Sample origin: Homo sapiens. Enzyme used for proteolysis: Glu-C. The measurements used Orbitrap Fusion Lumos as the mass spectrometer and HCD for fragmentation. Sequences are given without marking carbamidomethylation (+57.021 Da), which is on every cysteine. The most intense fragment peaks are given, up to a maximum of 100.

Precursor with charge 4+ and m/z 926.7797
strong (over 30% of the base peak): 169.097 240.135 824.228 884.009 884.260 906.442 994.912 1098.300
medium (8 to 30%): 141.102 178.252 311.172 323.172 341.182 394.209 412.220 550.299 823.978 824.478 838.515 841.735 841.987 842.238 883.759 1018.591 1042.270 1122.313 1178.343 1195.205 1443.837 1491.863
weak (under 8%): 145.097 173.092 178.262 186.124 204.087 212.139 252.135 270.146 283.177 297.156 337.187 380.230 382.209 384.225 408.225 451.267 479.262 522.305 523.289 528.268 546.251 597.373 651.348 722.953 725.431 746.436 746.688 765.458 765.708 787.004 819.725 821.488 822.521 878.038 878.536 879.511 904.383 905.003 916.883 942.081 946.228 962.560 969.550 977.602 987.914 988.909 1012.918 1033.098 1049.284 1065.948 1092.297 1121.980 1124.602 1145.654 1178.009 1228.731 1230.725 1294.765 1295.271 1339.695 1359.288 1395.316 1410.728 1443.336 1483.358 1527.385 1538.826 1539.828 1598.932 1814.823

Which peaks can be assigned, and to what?
1098.30 y34³⁺; 994.91 y30³⁺; 240.14 int(APA); 884.26 y37⁴⁺ 2nd isotope; 884.01 y37⁴⁺ isotope; 169.10 int(AP); 1491.86 y30²⁺; 311.17 int(APAA); 412.22 b5; 883.76 y37⁴⁺; 394.21 b5-H2O; 1122.31 y35³⁺ isotope; 1018.59 y31³⁺; 1443.84 y29²⁺ isotope; 1178.34 y37³⁺ isotope; 341.18 b4; 323.17 b4-H2O; 1042.27 y32³⁺; 141.10 int(AP-CO); 1195.21 y24²⁺; 1443.34 y29²⁺; 145.10 a2; 1121.98 y35³⁺; 479.26 int(PAAPAA); 408.23 int(PAAPA); 1339.70 y14; 1065.95 y33³⁺; 1295.27 y26²⁺ isotope; 384.23 a5; 1410.73 y15; 1230.73 y25²⁺; 962.56 y29³⁺; 173.09 b2; 1178.01 y37³⁺; 1145.65 y36³⁺; 1033.10 y21²⁺; 337.19 int(PAAP); 1124.60 y11; 905.00 y19²⁺; 1539.83 y16 isotope; 523.29 int(PPAEK); 765.46 b24³⁺; 1359.29 y27²⁺; 270.15 b3; 1294.77 y26²⁺; 1538.83 y16; 651.35 b8; 528.27 y5; 1483.36 y30-NH3²⁺; 1527.39 y31²⁺; 987.91 b31³⁺; 252.14 b3-H2O

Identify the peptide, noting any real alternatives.
TAPAAPAAAPPAEKAPVKKKAAKKAGGTPRKASGPPVSE
Certainty: 0.99